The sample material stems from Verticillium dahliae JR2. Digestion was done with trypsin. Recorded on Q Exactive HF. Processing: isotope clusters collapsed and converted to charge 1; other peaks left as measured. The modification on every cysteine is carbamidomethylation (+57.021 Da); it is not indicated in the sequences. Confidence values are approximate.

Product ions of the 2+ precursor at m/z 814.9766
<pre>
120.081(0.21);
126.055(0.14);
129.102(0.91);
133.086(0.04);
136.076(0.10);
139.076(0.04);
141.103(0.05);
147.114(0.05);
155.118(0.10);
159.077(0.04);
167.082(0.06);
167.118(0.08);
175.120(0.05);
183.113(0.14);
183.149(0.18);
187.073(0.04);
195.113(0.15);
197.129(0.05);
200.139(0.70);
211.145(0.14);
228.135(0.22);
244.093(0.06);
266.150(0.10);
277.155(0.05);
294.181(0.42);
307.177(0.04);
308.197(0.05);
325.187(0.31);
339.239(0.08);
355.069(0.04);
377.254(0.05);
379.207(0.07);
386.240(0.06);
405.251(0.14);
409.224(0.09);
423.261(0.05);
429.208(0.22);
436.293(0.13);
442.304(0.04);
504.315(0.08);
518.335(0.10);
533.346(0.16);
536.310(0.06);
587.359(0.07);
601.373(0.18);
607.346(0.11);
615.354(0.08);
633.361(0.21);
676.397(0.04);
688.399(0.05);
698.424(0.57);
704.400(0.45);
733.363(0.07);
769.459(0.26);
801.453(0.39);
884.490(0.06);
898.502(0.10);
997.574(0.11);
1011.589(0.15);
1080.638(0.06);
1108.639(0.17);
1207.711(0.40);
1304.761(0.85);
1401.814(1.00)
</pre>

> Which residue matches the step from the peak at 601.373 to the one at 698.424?
Gap 97.051: proline (P), residue mass 97.053.

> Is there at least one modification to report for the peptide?
No, none to report.

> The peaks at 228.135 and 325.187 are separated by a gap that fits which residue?
A gap of 97.052 fits proline (P), residue mass 97.053.

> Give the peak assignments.
294.181 is y2, 504.315 is y4, 601.373 is y5, 698.424 is y6, 769.459 is y7, 884.490 is y8, 997.574 is y9, 1207.711 is y11, 1304.761 is y12, 1401.814 is y13, 228.135 is b2, 325.187 is b3, 277.155 is y2-NH3, 307.177 is b3-H2O, 615.354 is b6-NH3, 200.139 is a2, 159.077 is int(DA-CO), 167.118 is int(PP-CO), 183.149 is int(LP-CO), 187.073 is int(DA), 195.113 is int(PP), 211.145 is int(LP), 266.150 is int(APP), 308.197 is int(LPP), 339.239 is int(PLK), 405.251 is int(LPPP), 436.293 is int(PPLK), 518.335 is int(PPPIL), 533.346 is int(PPPLK), 536.310 is int(PPILD), 607.346 is int(PPILDA), 633.361 is int(PPPILD), 120.081 is imm(F)

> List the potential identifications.
NLPPPILDAPPPLKF (firm, 99%)

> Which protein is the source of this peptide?
NADH dehydrogenase [ubiquinone] 1 beta subcomplex subunit 9 (BJF96_g10052, A0A2J8E8P8), residues 85 to 99.